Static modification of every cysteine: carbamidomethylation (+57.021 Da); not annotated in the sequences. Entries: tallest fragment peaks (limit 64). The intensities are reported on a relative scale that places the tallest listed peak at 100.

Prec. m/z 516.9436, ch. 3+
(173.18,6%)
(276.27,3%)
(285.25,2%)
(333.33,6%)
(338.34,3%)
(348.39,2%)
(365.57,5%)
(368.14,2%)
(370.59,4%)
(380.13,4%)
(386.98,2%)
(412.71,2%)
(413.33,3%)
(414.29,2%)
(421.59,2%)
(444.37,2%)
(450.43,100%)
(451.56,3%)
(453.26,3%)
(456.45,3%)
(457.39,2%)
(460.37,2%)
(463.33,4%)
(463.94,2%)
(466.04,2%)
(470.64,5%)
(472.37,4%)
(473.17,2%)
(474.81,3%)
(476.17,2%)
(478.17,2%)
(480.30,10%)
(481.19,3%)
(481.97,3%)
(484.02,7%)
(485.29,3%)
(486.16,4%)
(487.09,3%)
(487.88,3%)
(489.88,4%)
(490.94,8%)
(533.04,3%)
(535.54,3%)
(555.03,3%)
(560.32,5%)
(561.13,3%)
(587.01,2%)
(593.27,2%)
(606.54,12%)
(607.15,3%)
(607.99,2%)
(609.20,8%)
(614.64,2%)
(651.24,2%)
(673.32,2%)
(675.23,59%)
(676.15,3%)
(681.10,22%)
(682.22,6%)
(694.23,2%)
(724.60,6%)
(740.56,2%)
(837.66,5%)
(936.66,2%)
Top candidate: TVHFKVLDEFGTR
Chance of being right: 0.99
PTMs: none
Calculated mass: 1547.8096 Da
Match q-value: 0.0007
Order taken from the database: T1-V2, L7-E9, T12-R13
Fragment annotation: 450.43 y11+++ | 675.23 y11++ | 606.54 y10++ | 480.30 y4 | 333.33 y3 | 837.66 y7 | 276.27 y2 | 338.34 b3 | 481.19 y4 iso1 | 485.29 b4 | 936.66 y8

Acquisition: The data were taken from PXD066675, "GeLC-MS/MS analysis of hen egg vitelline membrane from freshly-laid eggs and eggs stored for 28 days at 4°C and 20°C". The specimen is from Gallus gallus. Digestion of the proteins employed trypsin. The spectra were recorded on LTQ Orbitrap Velos. MS2 resolution: low (0.5 m/z tolerance).